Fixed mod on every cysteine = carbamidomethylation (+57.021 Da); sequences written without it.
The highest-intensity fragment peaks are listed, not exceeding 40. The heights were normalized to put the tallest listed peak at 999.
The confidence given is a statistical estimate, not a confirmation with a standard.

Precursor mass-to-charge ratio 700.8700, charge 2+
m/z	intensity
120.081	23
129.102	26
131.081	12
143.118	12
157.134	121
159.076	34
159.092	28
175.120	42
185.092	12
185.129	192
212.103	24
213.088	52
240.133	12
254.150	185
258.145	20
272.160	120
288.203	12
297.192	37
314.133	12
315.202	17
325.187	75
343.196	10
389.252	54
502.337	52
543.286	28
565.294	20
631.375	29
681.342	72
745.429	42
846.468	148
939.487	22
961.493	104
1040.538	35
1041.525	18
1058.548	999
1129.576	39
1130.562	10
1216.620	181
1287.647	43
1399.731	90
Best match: IASAPDTNEITIR (prob. 0.99)
Mods: none | Molecular formula: C59H101N17O22 | Calculated mass: 1399.7307 Da | Precursor error: -3.8 ppm | Bond coverage: 12 of 12
Explained peaks: {"y(1)": 175.120, "y(2)": 288.203, "y(3)": 389.252, "y(4)": 502.337, "y(5)": 631.375, "y(6)": 745.429, "y(7)": 846.468, "y(8)": 961.493, "y(9)": 1058.548, "y(10)": 1129.576, "y(10)²⁺": 565.294, "y(11)": 1216.620, "y(12)": 1287.647, "b(2)": 185.129, "b(3)": 272.160, "b(4)": 343.196, "y(9)-H2O": 1040.538, "y(9)-NH3": 1041.525, "b(3)-H2O": 254.150, "b(4)-H2O": 325.187, "a(2)": 157.134, "a(4)": 315.202, "AS-CO internal": 131.081, "AS internal": 159.076, "PD-CO internal": 185.092, "PD internal": 213.088, "PDT internal": 314.133}

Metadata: Taxonomy: Verticillium dahliae JR2. Mycelium grown 72 h in potato dextrose medium; lysate GFP-Trap pull-down, glycine elution, chloroform-methanol precipitation, RapiGest, trypsin digestion, StageTip cleanup; nanoLC on PepMap C18 50 cm column, Q Exactive HF, HCD, label-free quantification. The sample: strain: JR2; material: mycelium; medium: potato dextrose medium; time: 72 h growth; extract: GFP-Trap affinity pull-down. Digestion protease: trypsin. Data were collected on Q Exactive HF. Fragment m/z values are singly charged equivalents where a charge could be assigned, and as recorded otherwise.